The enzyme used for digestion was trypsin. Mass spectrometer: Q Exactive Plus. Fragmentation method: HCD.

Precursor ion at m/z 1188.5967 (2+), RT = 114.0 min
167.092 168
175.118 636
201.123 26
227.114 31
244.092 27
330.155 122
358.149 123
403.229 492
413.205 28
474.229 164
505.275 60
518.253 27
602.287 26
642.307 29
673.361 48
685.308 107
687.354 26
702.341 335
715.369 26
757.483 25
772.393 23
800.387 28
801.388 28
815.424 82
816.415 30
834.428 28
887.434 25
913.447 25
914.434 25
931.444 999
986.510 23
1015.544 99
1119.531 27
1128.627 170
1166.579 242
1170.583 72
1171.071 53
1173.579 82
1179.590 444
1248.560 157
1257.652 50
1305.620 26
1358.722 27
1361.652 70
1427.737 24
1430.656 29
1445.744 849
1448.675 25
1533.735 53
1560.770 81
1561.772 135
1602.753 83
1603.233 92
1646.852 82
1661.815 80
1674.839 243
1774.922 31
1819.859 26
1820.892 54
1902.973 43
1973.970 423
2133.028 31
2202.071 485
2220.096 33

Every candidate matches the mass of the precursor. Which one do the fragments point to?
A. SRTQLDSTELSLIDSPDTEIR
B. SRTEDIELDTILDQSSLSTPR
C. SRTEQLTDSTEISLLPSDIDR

Choice C (SRTEQLTDSTEISLLPSDIDR). b and y ions matched in the spectrum: 5 for A, 7 for B and 28 for C.

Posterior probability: 0.99
Fragment matches: 175.118 [y1], 201.123 [internal IS], 227.114 [b2-17], 403.229 [y3], 413.205 [internal LPSD], 474.229 [b4], 518.253 [y4], 602.287 [b5], 685.308 [y6-17], 702.341 [y6], 715.369 [b6], 772.393 [b14-18^2+], 815.424 [y7], 816.415 [b7], 913.447 [b8-18], 914.434 [b8-17], 931.444 [b8], 1015.544 [y9], 1119.531 [b10], 1128.627 [y10], 1179.590 [p-18^2+], 1248.560 [b11], 1257.652 [y11], 1358.722 [y12], 1361.652 [b12], 1427.737 [y13-18], 1430.656 [b13-18], 1445.744 [y13], 1448.675 [b13], 1560.770 [y14], 1561.772 [b14], 1646.852 [a15], 1661.815 [y15], 1674.839 [b15], 1774.922 [y16], 1902.973 [y17], 1973.970 [b18], 2133.028 [y19], 2202.071 [b20]